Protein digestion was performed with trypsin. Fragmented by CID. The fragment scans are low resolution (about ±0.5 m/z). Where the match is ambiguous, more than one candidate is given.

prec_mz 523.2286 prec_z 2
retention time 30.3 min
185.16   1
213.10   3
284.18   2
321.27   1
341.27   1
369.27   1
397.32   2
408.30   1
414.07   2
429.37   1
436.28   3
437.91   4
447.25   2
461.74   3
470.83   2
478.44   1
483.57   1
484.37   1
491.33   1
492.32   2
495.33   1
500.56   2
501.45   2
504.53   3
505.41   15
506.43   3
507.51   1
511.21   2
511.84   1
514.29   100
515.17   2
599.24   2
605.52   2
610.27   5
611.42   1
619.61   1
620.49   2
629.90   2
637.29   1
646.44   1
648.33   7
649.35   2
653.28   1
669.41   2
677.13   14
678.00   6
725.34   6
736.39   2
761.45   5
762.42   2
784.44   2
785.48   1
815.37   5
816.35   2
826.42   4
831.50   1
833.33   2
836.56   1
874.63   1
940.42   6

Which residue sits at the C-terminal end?
S, that is, serine.

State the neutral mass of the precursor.
The expression (m/z − 1.00728) × 2 evaluates to 1044.443 Da.

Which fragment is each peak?
436.28: y4
833.33: y7 +SM[Oxidation]Y
213.10: b2 +LV
610.27: b5 +SM[Oxidation]Y
725.34: b6 +D
826.42: b7 +T
940.42: b8 +N
815.37: y7-H2O
514.29: p-H2O^2+
611.42: b5 isotope

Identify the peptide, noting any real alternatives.
LVSM[Oxidation]YDTNS (confident, 99%)

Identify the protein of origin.
Pyruvate:ferredoxin oxidoreductase (SAMN02745229_01393, A0A1M5XY24, Butyrivibrio fibrisolvens), residues 1169 to 1177.

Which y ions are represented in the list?
y4 and y7.

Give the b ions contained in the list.
b2, b5, b6, b7 and b8.

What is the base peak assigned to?
The identity of the m/z 514.29 peak is p-H2O^2+: the whole peptide after loss of water.